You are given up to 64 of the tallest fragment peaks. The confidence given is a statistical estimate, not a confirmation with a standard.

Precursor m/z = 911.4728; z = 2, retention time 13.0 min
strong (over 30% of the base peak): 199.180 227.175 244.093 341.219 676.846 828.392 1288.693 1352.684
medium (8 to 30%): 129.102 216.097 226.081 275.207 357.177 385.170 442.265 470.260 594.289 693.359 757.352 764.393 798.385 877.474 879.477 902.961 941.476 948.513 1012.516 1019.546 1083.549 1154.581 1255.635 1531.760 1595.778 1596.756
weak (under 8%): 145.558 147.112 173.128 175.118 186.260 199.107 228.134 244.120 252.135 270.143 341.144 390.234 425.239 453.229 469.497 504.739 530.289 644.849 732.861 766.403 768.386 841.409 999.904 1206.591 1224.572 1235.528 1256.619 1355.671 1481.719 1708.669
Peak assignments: 147.112 [y1+]; 275.207 [y2+]; 390.234 [y3+]; 594.289 [y5+]; 757.352 [y6+]; 828.392 [y7+]; 941.476 [y8+]; 1012.516 [y9+]; 1083.549 [y10+]; 1154.581 [y11+]; 1255.635 [y12+]; 1352.684 [y13+]; 676.846 [y13++]; 1481.719 [y14+]; 1595.778 [y15+]; 798.385 [y15++]; 227.175 [b2+]; 341.219 [b3+]; 470.260 [b4+]; 129.102 [y1-H2O+]; 530.289 [y5-CH4SO+]; 693.359 [y6-CH4SO+]; 764.393 [y7-CH4SO+]; 877.474 [y8-CH4SO+]; 948.513 [y9-CH4SO+]; 1019.546 [y10-CH4SO+]; 1288.693 [y13-CH4SO+]; 644.849 [y13-CH4SO++]; 732.861 [y14-NH3++]; 453.229 [b4-NH3+]; 199.180 [a2+]; 442.265 [a4+]; 879.477 [precursor-CH4SO++]; 902.961 [precursor-NH3++]; 199.107 [int PT]; 216.097 [int NE-CO]; 226.081 [int NE-H2O]; 228.134 [int IN]; 244.093 [int NE]; 252.135 [int PTA-H2O]; 270.143 [int PTA]; 341.144 [int NEP]; 357.177 [int INE]
Best hit: IINEPTAAALAYGM(+15.99)DKK, confident
Elemental formula: C80H132N20O26S
Explained intensity: 86%
Stretches of unproven order: G13-M14

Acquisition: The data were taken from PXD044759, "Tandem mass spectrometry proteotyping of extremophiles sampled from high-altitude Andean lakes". Sample conditions: organism: unclassified Chromatiaceae bacterium; strain: isolate SS13; material: cells. The protease used was trypsin. Instrument used: Q Exactive HF.